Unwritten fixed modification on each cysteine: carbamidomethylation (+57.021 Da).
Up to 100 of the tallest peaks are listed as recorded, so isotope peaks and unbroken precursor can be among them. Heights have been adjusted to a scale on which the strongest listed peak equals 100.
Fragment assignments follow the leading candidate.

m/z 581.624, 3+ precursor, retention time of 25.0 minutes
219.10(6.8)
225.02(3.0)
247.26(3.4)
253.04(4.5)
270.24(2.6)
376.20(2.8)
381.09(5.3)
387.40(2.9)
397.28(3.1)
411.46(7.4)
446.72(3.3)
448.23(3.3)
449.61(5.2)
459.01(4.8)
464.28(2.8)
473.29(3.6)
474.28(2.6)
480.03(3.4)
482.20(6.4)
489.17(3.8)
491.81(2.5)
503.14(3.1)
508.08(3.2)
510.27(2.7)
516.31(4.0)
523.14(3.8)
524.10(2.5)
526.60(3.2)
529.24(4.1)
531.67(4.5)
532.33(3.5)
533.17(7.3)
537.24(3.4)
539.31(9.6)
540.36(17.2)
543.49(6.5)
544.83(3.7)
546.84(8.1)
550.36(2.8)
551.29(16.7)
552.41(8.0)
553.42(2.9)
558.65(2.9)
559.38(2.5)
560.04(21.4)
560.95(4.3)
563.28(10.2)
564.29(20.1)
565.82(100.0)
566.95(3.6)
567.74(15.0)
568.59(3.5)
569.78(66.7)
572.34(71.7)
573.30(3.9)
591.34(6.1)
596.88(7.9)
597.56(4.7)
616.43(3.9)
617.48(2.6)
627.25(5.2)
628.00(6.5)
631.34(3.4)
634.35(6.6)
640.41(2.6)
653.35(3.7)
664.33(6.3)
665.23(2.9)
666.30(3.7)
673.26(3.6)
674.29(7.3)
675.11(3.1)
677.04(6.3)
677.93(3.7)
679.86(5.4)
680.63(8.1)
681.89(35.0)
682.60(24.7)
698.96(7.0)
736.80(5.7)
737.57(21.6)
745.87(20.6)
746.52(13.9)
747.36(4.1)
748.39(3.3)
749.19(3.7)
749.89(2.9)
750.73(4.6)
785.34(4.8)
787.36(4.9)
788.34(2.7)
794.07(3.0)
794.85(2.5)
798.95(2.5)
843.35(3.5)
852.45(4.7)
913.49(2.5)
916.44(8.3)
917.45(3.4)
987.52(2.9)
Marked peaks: 464.28 -> y4; 664.33 -> y6; 539.31 -> y9^2; 681.89 -> y12^2; 745.87 -> y13^2; 253.04 -> b2; 381.09 -> b3; 666.30 -> b6; 540.36 -> b9^2; 551.29 -> y5 or b5; 665.23 -> y6 iso1
Sequence: [+27.9949]-SHQGLDRQELSFAAR, 0.70 / S[+27.9949]HQGLDRQELSFAAR, 0.15 / something unlisted, 0.15
Too few site-determining ions to place the modification firmly.
From protein: Fatty acid synthase (FASN, P49327)
Position in protein: 2407-2421
Species: Homo sapiens
Measured neutral mass: 1741.850 Da

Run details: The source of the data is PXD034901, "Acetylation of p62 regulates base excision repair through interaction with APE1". The sample analysed here came from Homo sapiens. Sample details: material: cells; genotype: Flag-p62 K264Q (acetylation-mimic) expression; treatment: pull-down bait Flag-p62-K264Q; extract: Flag-M2 affinity purification. Enzymatic digestion was performed using trypsin. The mass spectrometer used was LTQ Orbitrap Elite, with CID as the fragmentation method. MS2 resolution: low (0.5 m/z tolerance).